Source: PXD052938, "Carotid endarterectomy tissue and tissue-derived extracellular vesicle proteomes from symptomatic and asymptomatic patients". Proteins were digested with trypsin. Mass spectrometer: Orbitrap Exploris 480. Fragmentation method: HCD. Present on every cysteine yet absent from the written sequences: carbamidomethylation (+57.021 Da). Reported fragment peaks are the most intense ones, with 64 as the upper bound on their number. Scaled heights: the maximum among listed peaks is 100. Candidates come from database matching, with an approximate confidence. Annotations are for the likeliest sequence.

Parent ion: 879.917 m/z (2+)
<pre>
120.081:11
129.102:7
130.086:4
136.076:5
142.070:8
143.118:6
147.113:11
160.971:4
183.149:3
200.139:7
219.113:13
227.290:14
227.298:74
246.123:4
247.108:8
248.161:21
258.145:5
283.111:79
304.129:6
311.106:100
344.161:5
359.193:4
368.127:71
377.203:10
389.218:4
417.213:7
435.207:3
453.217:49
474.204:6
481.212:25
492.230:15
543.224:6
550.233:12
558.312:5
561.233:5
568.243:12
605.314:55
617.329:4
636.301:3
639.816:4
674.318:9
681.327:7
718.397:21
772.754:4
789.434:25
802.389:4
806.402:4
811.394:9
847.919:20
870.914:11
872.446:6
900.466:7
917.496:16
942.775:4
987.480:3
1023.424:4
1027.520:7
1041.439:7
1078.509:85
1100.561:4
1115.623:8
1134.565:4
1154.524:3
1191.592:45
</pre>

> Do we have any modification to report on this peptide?
Yes, list oxidation on M1 and deamidation on Q8.

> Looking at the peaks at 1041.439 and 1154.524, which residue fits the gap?
Taking the difference yields 113.085, in agreement with leucine or isoleucine (L/I), residue mass 113.084.

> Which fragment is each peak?
147.11 is y1 +K | 248.16 is y2 +T | 377.20 is y3 +E | 492.23 is y4 +D | 605.31 is y5 +L | 718.40 is y6 +I | 789.43 is y7 +A | 1078.51 is y9 +CQ[Deamidated] | 1191.59 is y10 +L | 639.82 is y11²⁺ +S | 806.40 is y14²⁺ +YGI | 311.11 is b2 +M[Oxidation]Y | 368.13 is b3 +G | 481.21 is b4 +I | 568.24 is b5 +S | 681.33 is b6 +L | 1041.44 is b9 +CQ[Deamidated]A | 1154.52 is b10 +I | 129.10 is y1-H2O | 130.09 is y1-NH3 | 359.19 is y3-H2O | 900.47 is y8-H2O | 247.11 is b2-CH4SO | 304.13 is b3-CH4SO | 417.21 is b4-CH4SO | 550.23 is b5-H2O | 617.33 is b6-CH4SO | 1023.42 is b9-H2O | 283.11 is a2 | 453.22 is a4 | 847.92 is prec-CH4SO²⁺ | 870.91 is prec-H2O²⁺ | 258.15 is GIS internal | 474.20 is LCQ[Deamidated]A internal | 136.08 is imm Y

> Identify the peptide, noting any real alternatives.
M[Oxidation]YGISLCQ[Deamidated]AILDETK
Confidence: very strong

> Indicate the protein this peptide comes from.
Annexin A1 (ANXA1, P04083), residues 318 to 332.

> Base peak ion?
The ion b2 accounts for m/z 311.106: the first 2 residues (MY), charge 1+.

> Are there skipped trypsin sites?
None.